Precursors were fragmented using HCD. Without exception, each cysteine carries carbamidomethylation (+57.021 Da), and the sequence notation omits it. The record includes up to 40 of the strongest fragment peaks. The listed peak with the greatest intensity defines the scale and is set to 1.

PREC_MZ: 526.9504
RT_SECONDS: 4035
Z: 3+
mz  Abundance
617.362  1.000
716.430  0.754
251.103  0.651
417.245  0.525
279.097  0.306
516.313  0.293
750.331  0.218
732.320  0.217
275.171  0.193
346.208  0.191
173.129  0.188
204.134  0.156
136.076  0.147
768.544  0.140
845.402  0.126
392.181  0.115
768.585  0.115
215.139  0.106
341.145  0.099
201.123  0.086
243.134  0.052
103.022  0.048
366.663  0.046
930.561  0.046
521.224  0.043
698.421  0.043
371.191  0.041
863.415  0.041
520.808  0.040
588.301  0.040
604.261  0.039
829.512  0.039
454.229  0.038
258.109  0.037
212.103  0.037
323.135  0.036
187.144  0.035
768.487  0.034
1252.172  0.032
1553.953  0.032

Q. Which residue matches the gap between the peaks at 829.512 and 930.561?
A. It works out to 101.049, which fits threonine (T) (residue mass 101.048).

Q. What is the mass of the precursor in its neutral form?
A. That works out to 1577.829 Da: (m/z − 1.00728) × 3.

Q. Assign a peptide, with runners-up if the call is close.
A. DYIEQTLVTVAAAGK (confidence 0.99)

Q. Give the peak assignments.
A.
| m/z | ion |
|---|---|
| 617.362 | y7 |
| 716.430 | y8 |
| 251.103 | a2 |
| 417.245 | y5 |
| 279.097 | b2 |
| 516.313 | y6 |
| 750.331 | b6 |
| 732.320 | b6-H2O |
| 275.171 | y3 |
| 346.208 | y4 |
| 173.129 | int(VT-CO) |
| 204.134 | y2 |
| 136.076 | Imm-Y |
| 845.402 | b7-H2O |
| 392.181 | b3 |
| 215.139 | int(TL) |
| 201.123 | int(VT) |
| 243.134 | int(IE) |
| 930.561 | y10 |
| 521.224 | b4 |
| 698.421 | y8-H2O |
| 371.191 | int(IEQ) |
| 863.415 | b7 |
| 520.808 | y11-H2O++ |
| 829.512 | y9 |
| 258.109 | int(EQ) |
| 187.144 | int(TL-CO) |

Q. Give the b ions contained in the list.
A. b2, b3, b4, b6 and b7.

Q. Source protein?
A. Transcriptional repressor protein YY1 (YY1, P25490), residues 144 to 158.

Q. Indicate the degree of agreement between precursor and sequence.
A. m/z calculated: 526.9506. Resulting error: -0.5 ppm.